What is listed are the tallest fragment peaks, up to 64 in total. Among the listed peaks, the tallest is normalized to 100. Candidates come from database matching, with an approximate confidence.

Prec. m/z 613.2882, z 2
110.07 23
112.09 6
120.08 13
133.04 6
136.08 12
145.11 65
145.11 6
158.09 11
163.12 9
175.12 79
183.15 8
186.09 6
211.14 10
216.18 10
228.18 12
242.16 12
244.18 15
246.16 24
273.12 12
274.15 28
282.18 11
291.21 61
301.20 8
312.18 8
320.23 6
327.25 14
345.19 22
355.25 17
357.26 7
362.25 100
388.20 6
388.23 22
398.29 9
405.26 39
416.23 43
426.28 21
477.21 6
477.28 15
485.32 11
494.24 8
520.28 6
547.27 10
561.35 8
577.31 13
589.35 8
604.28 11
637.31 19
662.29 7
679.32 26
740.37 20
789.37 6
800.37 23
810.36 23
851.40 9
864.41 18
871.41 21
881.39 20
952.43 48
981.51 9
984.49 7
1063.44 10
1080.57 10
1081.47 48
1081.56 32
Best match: (+144.10)-EAAMGQGFDR (almost certain)
Matched intensity: 40%; Bonds covered: 8 of 9; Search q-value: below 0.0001; Taxon: Mus musculus; Neutral mass: 1224.562 Da
Peak assignments:
y1 175.12
y4 494.24
y6 679.32
y7 810.36
y8 881.39
y9 952.43
b1 274.15
b2 345.19
b3 416.23
b4 547.27
b5 604.28
b7 789.37
y1-NH3 158.09
y2-NH3 273.12
y4-NH3 477.21
y6-NH3 662.29
a1 246.16
a3 388.23
immonium R-NH3 112.09
immonium F 120.08
intact tag 145.11

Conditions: Origin (species): Mus musculus. Sample conditions: material: sperm; itraq mix: Cmtm4 knockout and wild type. Digested with trypsin. The data come from Q Exactive.